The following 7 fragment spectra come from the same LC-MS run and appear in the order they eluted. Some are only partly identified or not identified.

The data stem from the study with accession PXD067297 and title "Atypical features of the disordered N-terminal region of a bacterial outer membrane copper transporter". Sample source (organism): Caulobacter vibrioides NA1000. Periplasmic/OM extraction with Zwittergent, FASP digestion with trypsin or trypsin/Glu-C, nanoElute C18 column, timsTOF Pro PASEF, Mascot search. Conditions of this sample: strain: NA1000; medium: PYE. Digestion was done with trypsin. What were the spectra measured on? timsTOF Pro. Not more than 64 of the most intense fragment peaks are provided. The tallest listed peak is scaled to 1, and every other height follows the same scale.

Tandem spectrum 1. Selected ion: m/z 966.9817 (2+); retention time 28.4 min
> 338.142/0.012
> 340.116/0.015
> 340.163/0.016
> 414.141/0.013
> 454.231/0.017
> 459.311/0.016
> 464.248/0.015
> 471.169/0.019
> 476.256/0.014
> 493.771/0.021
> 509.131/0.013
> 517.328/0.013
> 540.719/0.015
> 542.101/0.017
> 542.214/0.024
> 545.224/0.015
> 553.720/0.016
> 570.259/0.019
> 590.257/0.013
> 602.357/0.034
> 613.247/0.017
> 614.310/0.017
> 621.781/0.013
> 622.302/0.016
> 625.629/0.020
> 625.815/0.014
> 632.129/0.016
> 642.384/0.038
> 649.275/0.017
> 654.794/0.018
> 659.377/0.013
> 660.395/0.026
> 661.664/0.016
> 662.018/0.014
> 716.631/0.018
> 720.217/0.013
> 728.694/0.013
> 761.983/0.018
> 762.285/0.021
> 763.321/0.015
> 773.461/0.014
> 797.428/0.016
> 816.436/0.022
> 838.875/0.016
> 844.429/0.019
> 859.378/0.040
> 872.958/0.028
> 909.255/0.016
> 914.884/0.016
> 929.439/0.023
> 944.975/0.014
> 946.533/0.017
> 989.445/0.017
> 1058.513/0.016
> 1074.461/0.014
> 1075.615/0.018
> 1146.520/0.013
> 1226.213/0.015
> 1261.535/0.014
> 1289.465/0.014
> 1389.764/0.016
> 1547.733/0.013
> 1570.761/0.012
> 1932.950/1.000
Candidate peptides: {"MGGGQGGSQVQSSLGSGAIVR": "fairly high, 85%"}
Molecular formula: C77H133N27O29S | Backbone bonds with an ion: 8 of 20 | Peptide ends: one end was not made by the enzyme
Assignments:
> 338.142/0.012 <?>
> 340.116/0.015 <?>
> 340.163/0.016 <?>
> 414.141/0.013 <b5-NH3>
> 454.231/0.017 <?>
> 459.311/0.016 <?>
> 464.248/0.015 <?>
> 471.169/0.019 <b6-NH3>
> 476.256/0.014 <?>
> 493.771/0.021 <?>
> 509.131/0.013 <?>
> 517.328/0.013 <?>
> 540.719/0.015 <?>
> 542.101/0.017 <?>
> 542.214/0.024 <?>
> 545.224/0.015 <b7>
> 553.720/0.016 <?>
> 570.259/0.019 <?>
> 590.257/0.013 <?>
> 602.357/0.034 <y6>
> 613.247/0.017 <?>
> 614.310/0.017 <?>
> 621.781/0.013 <?>
> 622.302/0.016 <?>
> 625.629/0.020 <?>
> 625.815/0.014 <?>
> 632.129/0.016 <?>
> 642.384/0.038 <?>
> 649.275/0.017 <?>
> 654.794/0.018 <?>
> 659.377/0.013 <y7>
> 660.395/0.026 <?>
> 661.664/0.016 <?>
> 662.018/0.014 <?>
> 716.631/0.018 <?>
> 720.217/0.013 <?>
> 728.694/0.013 <?>
> 761.983/0.018 <?>
> 762.285/0.021 <?>
> 763.321/0.015 <?>
> 773.461/0.014 <?>
> 797.428/0.016 <?>
> 816.436/0.022 <?>
> 838.875/0.016 <?>
> 844.429/0.019 <y18++>
> 859.378/0.040 <b10>
> 872.958/0.028 <y19++>
> 909.255/0.016 <?>
> 914.884/0.016 <?>
> 929.439/0.023 <?>
> 944.975/0.014 <?>
> 946.533/0.017 <y10>
> 989.445/0.017 <?>
> 1058.513/0.016 <?>
> 1074.461/0.014 <b12>
> 1075.615/0.018 <?>
> 1146.520/0.013 <?>
> 1226.213/0.015 <?>
> 1261.535/0.014 <?>
> 1289.465/0.014 <?>
> 1389.764/0.016 <?>
> 1547.733/0.013 <?>
> 1570.761/0.012 <?>
> 1932.950/1.000 <parent>

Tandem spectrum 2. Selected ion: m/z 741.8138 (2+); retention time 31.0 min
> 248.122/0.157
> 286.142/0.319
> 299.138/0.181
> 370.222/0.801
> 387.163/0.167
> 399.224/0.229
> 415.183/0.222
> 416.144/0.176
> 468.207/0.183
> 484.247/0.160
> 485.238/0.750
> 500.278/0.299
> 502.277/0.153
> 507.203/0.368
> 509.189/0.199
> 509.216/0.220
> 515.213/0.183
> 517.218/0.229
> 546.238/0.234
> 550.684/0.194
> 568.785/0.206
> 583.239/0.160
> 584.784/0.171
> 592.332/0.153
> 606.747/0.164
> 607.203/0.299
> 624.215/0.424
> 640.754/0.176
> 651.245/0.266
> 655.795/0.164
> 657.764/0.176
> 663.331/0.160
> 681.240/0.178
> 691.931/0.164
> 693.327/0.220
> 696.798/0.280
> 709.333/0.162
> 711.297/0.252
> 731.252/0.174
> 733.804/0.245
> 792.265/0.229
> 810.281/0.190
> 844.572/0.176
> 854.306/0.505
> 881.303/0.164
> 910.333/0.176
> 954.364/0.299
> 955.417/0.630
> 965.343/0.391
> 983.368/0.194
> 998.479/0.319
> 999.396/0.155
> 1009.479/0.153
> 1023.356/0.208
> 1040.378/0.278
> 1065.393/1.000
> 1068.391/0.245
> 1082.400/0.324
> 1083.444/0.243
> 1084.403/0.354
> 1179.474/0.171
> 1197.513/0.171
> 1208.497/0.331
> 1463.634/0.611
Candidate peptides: {"GIDITEETDPNSPA with an aluminium ion in place of three protons (+23.958 Da) (unlocalised)": "low, 40%"}
Assignments:
> 248.122/0.157 <?>
> 286.142/0.319 <b3>
> 299.138/0.181 <int PNS>
> 370.222/0.801 <?>
> 387.163/0.167 <?>
> 399.224/0.229 <b4>
> 415.183/0.222 <?>
> 416.144/0.176 <?>
> 468.207/0.183 <y5-NH3>
> 484.247/0.160 <?>
> 485.238/0.750 <y5>
> 500.278/0.299 <b5>
> 502.277/0.153 <?>
> 507.203/0.368 <?>
> 509.189/0.199 <?>
> 509.216/0.220 <?>
> 515.213/0.183 <?>
> 517.218/0.229 <?>
> 546.238/0.234 <?>
> 550.684/0.194 <?>
> 568.785/0.206 <?>
> 583.239/0.160 <?>
> 584.784/0.171 <?>
> 592.332/0.153 <?>
> 606.747/0.164 <?>
> 607.203/0.299 <y6-NH3>
> 624.215/0.424 <y6>
> 640.754/0.176 <?>
> 651.245/0.266 <?>
> 655.795/0.164 <?>
> 657.764/0.176 <?>
> 663.331/0.160 <?>
> 681.240/0.178 <?>
> 691.931/0.164 <?>
> 693.327/0.220 <?>
> 696.798/0.280 <?>
> 709.333/0.162 <?>
> 711.297/0.252 <?>
> 731.252/0.174 <?>
> 733.804/0.245 <?>
> 792.265/0.229 <?>
> 810.281/0.190 <?>
> 844.572/0.176 <?>
> 854.306/0.505 <y8>
> 881.303/0.164 <?>
> 910.333/0.176 <?>
> 954.364/0.299 <?>
> 955.417/0.630 <?>
> 965.343/0.391 <y9-H2O>
> 983.368/0.194 <y9>
> 998.479/0.319 <?>
> 999.396/0.155 <?>
> 1009.479/0.153 <?>
> 1023.356/0.208 <?>
> 1040.378/0.278 <?>
> 1065.393/1.000 <?>
> 1068.391/0.245 <?>
> 1082.400/0.324 <?>
> 1083.444/0.243 <?>
> 1084.403/0.354 <y10>
> 1179.474/0.171 <y11-H2O>
> 1197.513/0.171 <?>
> 1208.497/0.331 <?>
> 1463.634/0.611 <?>

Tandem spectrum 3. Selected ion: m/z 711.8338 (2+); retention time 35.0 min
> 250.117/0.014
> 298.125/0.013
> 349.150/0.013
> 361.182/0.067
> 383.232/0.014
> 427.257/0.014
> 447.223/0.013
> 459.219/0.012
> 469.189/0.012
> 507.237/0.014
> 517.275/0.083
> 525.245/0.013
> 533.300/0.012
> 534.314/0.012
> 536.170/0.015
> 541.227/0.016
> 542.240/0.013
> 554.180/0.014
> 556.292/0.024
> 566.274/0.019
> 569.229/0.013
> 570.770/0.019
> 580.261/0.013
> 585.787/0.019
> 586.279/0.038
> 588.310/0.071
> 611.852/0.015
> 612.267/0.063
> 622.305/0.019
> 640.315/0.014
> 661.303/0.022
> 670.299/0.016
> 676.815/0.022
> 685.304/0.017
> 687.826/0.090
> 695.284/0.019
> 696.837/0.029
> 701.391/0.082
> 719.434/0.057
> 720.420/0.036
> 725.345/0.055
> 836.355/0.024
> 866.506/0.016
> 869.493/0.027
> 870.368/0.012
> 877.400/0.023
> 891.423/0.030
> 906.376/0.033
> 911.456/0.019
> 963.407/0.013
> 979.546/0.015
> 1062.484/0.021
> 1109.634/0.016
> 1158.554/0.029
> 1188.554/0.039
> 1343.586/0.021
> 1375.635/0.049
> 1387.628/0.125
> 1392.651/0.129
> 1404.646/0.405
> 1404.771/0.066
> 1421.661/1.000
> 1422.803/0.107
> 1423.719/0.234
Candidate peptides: unidentified

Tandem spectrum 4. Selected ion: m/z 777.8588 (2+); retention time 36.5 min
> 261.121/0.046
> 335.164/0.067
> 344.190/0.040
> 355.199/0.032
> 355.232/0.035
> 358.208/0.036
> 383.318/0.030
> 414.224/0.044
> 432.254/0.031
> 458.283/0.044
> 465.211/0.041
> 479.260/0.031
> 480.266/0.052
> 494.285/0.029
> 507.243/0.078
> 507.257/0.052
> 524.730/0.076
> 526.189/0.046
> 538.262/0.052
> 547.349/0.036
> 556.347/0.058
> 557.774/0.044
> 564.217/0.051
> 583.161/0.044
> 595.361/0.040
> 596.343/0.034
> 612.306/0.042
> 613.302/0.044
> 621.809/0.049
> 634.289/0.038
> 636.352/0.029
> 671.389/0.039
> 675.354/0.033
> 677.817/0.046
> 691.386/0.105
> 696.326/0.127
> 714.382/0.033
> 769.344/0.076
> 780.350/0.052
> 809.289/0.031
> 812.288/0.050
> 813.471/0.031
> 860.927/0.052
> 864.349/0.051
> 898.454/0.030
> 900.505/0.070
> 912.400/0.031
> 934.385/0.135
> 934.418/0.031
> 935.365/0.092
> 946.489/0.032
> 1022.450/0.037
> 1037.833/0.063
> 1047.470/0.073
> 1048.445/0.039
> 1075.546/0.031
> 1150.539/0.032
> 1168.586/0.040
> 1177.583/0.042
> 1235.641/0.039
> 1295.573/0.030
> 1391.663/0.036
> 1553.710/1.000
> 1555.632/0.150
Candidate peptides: {"YPFVLAN[Deamidated]DDTQDR": "medium, 70%", "YPFVLANDDTQ[Deamidated]DR": "very low, 10%", "YPFVLANDDTQDR[Deamidated]": "very low, 5%"}
The site of the modification is ambiguous.
Assignments, taking the likeliest candidate:
> 261.121/0.046 <b2>
> 335.164/0.067 <?>
> 344.190/0.040 <?>
> 355.199/0.032 <?>
> 355.232/0.035 <?>
> 358.208/0.036 <?>
> 383.318/0.030 <?>
> 414.224/0.044 <?>
> 432.254/0.031 <?>
> 458.283/0.044 <?>
> 465.211/0.041 <?>
> 479.260/0.031 <?>
> 480.266/0.052 <?>
> 494.285/0.029 <?>
> 507.243/0.078 <?>
> 507.257/0.052 <b4>
> 524.730/0.076 <y9++>
> 526.189/0.046 <?>
> 538.262/0.052 <?>
> 547.349/0.036 <?>
> 556.347/0.058 <?>
> 557.774/0.044 <?>
> 564.217/0.051 <?>
> 583.161/0.044 <?>
> 595.361/0.040 <?>
> 596.343/0.034 <?>
> 612.306/0.042 <?>
> 613.302/0.044 <?>
> 621.809/0.049 <?>
> 634.289/0.038 <y5>
> 636.352/0.029 <?>
> 671.389/0.039 <?>
> 675.354/0.033 <?>
> 677.817/0.046 <?>
> 691.386/0.105 <b6>
> 696.326/0.127 <y12++>
> 714.382/0.033 <?>
> 769.344/0.076 <parent-NH3++>
> 780.350/0.052 <?>
> 809.289/0.031 <?>
> 812.288/0.050 <?>
> 813.471/0.031 <?>
> 860.927/0.052 <?>
> 864.349/0.051 <y7>
> 898.454/0.030 <?>
> 900.505/0.070 <?>
> 912.400/0.031 <?>
> 934.385/0.135 <?>
> 934.418/0.031 <?>
> 935.365/0.092 <y8>
> 946.489/0.032 <?>
> 1022.450/0.037 <?>
> 1037.833/0.063 <?>
> 1047.470/0.073 <?>
> 1048.445/0.039 <y9>
> 1075.546/0.031 <?>
> 1150.539/0.032 <?>
> 1168.586/0.040 <?>
> 1177.583/0.042 <?>
> 1235.641/0.039 <?>
> 1295.573/0.030 <?>
> 1391.663/0.036 <y12>
> 1553.710/1.000 <?>
> 1555.632/0.150 <?>

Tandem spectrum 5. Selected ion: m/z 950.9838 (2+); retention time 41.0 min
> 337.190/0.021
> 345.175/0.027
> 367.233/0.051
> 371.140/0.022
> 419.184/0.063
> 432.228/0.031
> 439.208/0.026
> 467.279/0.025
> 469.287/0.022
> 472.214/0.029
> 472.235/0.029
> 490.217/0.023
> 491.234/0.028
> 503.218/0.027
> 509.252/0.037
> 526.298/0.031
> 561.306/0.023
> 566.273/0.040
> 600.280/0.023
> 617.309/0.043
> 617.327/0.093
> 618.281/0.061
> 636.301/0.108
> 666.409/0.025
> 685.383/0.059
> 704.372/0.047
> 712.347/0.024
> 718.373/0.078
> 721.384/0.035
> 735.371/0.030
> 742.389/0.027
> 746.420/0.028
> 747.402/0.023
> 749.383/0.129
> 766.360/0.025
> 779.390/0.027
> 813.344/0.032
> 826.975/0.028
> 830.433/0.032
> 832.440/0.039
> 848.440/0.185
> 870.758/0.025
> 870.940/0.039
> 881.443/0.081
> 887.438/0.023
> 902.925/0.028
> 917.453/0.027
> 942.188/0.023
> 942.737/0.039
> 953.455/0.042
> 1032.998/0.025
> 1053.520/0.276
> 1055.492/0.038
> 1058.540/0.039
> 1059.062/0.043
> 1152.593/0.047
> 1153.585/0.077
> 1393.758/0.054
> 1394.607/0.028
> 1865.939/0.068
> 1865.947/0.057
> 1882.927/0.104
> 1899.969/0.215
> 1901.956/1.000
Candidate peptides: {"AYTTAQLVTAYTNAN[Deamidated]LGK": "low, 40%", "AYTTAQLVTAYTN[Deamidated]ANLGK": "very low, 20%"}
The site of the modification is ambiguous.
Assignments, taking the likeliest candidate:
> 337.190/0.021 <?>
> 345.175/0.027 <?>
> 367.233/0.051 <?>
> 371.140/0.022 <?>
> 419.184/0.063 <?>
> 432.228/0.031 <?>
> 439.208/0.026 <?>
> 467.279/0.025 <?>
> 469.287/0.022 <?>
> 472.214/0.029 <?>
> 472.235/0.029 <?>
> 490.217/0.023 <?>
> 491.234/0.028 <?>
> 503.218/0.027 <?>
> 509.252/0.037 <?>
> 526.298/0.031 <?>
> 561.306/0.023 <?>
> 566.273/0.040 <?>
> 600.280/0.023 <?>
> 617.309/0.043 <?>
> 617.327/0.093 <y6>
> 618.281/0.061 <b6-H2O>
> 636.301/0.108 <b6>
> 666.409/0.025 <?>
> 685.383/0.059 <?>
> 704.372/0.047 <?>
> 712.347/0.024 <?>
> 718.373/0.078 <y7>
> 721.384/0.035 <?>
> 735.371/0.030 <?>
> 742.389/0.027 <?>
> 746.420/0.028 <?>
> 747.402/0.023 <?>
> 749.383/0.129 <b7>
> 766.360/0.025 <?>
> 779.390/0.027 <?>
> 813.344/0.032 <?>
> 826.975/0.028 <?>
> 830.433/0.032 <b8-H2O>
> 832.440/0.039 <?>
> 848.440/0.185 <b8>
> 870.758/0.025 <?>
> 870.940/0.039 <?>
> 881.443/0.081 <y8>
> 887.438/0.023 <?>
> 902.925/0.028 <?>
> 917.453/0.027 <?>
> 942.188/0.023 <?>
> 942.737/0.039 <?>
> 953.455/0.042 <?>
> 1032.998/0.025 <?>
> 1053.520/0.276 <y10>
> 1055.492/0.038 <?>
> 1058.540/0.039 <?>
> 1059.062/0.043 <?>
> 1152.593/0.047 <y11>
> 1153.585/0.077 <?>
> 1393.758/0.054 <?>
> 1394.607/0.028 <?>
> 1865.939/0.068 <?>
> 1865.947/0.057 <?>
> 1882.927/0.104 <?>
> 1899.969/0.215 <?>
> 1901.956/1.000 <?>

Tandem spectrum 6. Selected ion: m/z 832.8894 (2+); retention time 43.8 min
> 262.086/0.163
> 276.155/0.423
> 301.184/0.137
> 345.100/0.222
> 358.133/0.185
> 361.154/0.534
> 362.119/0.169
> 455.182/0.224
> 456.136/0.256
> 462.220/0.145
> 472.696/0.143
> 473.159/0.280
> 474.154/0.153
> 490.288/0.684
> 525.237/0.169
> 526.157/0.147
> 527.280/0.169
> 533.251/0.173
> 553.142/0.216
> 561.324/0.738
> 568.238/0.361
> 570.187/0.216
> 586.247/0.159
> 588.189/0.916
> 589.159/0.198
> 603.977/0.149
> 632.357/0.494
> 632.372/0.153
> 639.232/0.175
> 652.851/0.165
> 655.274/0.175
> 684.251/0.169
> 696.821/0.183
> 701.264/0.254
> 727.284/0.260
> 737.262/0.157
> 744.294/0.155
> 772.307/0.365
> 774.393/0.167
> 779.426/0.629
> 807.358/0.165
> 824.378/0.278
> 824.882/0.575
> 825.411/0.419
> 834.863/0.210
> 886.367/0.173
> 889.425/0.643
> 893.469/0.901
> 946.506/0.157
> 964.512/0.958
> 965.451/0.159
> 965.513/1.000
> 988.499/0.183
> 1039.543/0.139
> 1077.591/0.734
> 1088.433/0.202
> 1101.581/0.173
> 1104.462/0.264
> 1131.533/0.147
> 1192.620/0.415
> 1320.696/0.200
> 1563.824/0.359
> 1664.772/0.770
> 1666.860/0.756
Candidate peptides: {"DDNQDLANFAATLEK": "high, 99%"}
Molecular formula: C70H109N19O28 | Backbone bonds with an ion: 10 of 14 | Peptide ends: one end was not made by the enzyme
Assignments:
> 262.086/0.163 <?>
> 276.155/0.423 <y2>
> 301.184/0.137 <?>
> 345.100/0.222 <b3>
> 358.133/0.185 <int DNQ>
> 361.154/0.534 <?>
> 362.119/0.169 <?>
> 455.182/0.224 <?>
> 456.136/0.256 <b4-NH3>
> 462.220/0.145 <?>
> 472.696/0.143 <?>
> 473.159/0.280 <b4>
> 474.154/0.153 <?>
> 490.288/0.684 <y4>
> 525.237/0.169 <?>
> 526.157/0.147 <?>
> 527.280/0.169 <?>
> 533.251/0.173 <?>
> 553.142/0.216 <?>
> 561.324/0.738 <y5>
> 568.238/0.361 <?>
> 570.187/0.216 <b5-H2O>
> 586.247/0.159 <?>
> 588.189/0.916 <b5>
> 589.159/0.198 <?>
> 603.977/0.149 <?>
> 632.357/0.494 <y6>
> 632.372/0.153 <?>
> 639.232/0.175 <?>
> 652.851/0.165 <?>
> 655.274/0.175 <?>
> 684.251/0.169 <b6-NH3>
> 696.821/0.183 <?>
> 701.264/0.254 <b6>
> 727.284/0.260 <?>
> 737.262/0.157 <?>
> 744.294/0.155 <?>
> 772.307/0.365 <b7>
> 774.393/0.167 <?>
> 779.426/0.629 <y7>
> 807.358/0.165 <?>
> 824.378/0.278 <parent-NH3++>
> 824.882/0.575 <?>
> 825.411/0.419 <?>
> 834.863/0.210 <?>
> 886.367/0.173 <b8>
> 889.425/0.643 <?>
> 893.469/0.901 <y8>
> 946.506/0.157 <y9-H2O>
> 964.512/0.958 <y9>
> 965.451/0.159 <?>
> 965.513/1.000 <y9 M+1>
> 988.499/0.183 <?>
> 1039.543/0.139 <?>
> 1077.591/0.734 <y10>
> 1088.433/0.202 <?>
> 1101.581/0.173 <?>
> 1104.462/0.264 <b10>
> 1131.533/0.147 <?>
> 1192.620/0.415 <y11>
> 1320.696/0.200 <y12>
> 1563.824/0.359 <?>
> 1664.772/0.770 <parent>
> 1666.860/0.756 <?>

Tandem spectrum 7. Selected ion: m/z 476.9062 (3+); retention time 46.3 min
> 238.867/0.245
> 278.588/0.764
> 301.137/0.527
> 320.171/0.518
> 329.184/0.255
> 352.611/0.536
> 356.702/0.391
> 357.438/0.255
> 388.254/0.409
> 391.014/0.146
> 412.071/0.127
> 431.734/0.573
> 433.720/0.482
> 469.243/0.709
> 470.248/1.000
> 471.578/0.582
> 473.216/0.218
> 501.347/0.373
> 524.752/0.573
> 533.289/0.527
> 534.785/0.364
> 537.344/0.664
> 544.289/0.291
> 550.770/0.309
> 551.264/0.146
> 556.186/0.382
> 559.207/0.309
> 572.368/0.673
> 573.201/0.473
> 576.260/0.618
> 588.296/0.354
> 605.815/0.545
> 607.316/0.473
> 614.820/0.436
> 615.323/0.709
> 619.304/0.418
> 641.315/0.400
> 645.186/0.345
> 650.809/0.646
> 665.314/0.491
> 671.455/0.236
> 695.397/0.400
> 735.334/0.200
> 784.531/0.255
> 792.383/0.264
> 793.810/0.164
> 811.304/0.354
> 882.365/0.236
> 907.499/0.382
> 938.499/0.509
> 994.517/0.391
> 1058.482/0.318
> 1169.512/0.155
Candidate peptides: {"EAYAGDIVALAGLK, carrying a calcium ion in place of two protons (+37.947 Da) at an undetermined site": "fairly high, 90%"}
Assignments:
> 238.867/0.245 <?>
> 278.588/0.764 <?>
> 301.137/0.527 <?>
> 320.171/0.518 <?>
> 329.184/0.255 <?>
> 352.611/0.536 <?>
> 356.702/0.391 <?>
> 357.438/0.255 <?>
> 388.254/0.409 <y4>
> 391.014/0.146 <?>
> 412.071/0.127 <?>
> 431.734/0.573 <?>
> 433.720/0.482 <?>
> 469.243/0.709 <?>
> 470.248/1.000 <?>
> 471.578/0.582 <?>
> 473.216/0.218 <?>
> 501.347/0.373 <y5>
> 524.752/0.573 <?>
> 533.289/0.527 <y11++>
> 534.785/0.364 <?>
> 537.344/0.664 <?>
> 544.289/0.291 <?>
> 550.770/0.309 <?>
> 551.264/0.146 <?>
> 556.186/0.382 <?>
> 559.207/0.309 <?>
> 572.368/0.673 <y6>
> 573.201/0.473 <?>
> 576.260/0.618 <?>
> 588.296/0.354 <?>
> 605.815/0.545 <y12-H2O++>
> 607.316/0.473 <?>
> 614.820/0.436 <y12++>
> 615.323/0.709 <?>
> 619.304/0.418 <?>
> 641.315/0.400 <?>
> 645.186/0.345 <b6>
> 650.809/0.646 <?>
> 665.314/0.491 <?>
> 671.455/0.236 <y7>
> 695.397/0.400 <?>
> 735.334/0.200 <?>
> 784.531/0.255 <y8>
> 792.383/0.264 <?>
> 793.810/0.164 <?>
> 811.304/0.354 <?>
> 882.365/0.236 <?>
> 907.499/0.382 <?>
> 938.499/0.509 <?>
> 994.517/0.391 <y10>
> 1058.482/0.318 <?>
> 1169.512/0.155 <b12>